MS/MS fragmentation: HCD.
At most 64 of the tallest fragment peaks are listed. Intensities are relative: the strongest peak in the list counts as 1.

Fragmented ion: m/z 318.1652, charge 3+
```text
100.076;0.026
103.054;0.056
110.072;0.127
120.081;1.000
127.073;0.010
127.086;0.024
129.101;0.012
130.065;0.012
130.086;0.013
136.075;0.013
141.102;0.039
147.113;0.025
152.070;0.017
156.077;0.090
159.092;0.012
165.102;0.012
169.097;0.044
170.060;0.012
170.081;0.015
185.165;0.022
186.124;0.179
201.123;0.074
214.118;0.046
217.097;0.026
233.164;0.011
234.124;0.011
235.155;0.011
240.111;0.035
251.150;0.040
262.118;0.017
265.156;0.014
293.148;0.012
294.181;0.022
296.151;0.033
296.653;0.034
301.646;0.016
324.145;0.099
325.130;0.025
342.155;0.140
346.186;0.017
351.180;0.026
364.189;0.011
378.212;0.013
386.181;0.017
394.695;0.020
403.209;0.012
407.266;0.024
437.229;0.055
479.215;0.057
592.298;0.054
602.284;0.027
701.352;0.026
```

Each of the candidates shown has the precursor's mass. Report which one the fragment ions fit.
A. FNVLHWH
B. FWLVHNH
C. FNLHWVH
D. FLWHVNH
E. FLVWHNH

Choice A, FNVLHWH. The b and y ions that match come to 9 for A, 2 for B, 4 for C, 2 for D and 2 for E.

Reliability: confident
Marked peaks:
- imm. H, 110.072
- imm. F, 120.081
- y1+, 156.077
- imm. W, 159.092
- internal NV-CO, 186.124
- internal NV, 214.118
- a2+, 234.124
- y3++, 240.111
- internal LH, 251.150
- b2+, 262.118
- y4++, 296.653
- y2-H2O+, 324.145
- y2+, 342.155
- y5++, 346.186
- y6-NH3++, 394.695
- y6++, 403.209
- internal LHW, 437.229
- y3+, 479.215
- y4+, 592.298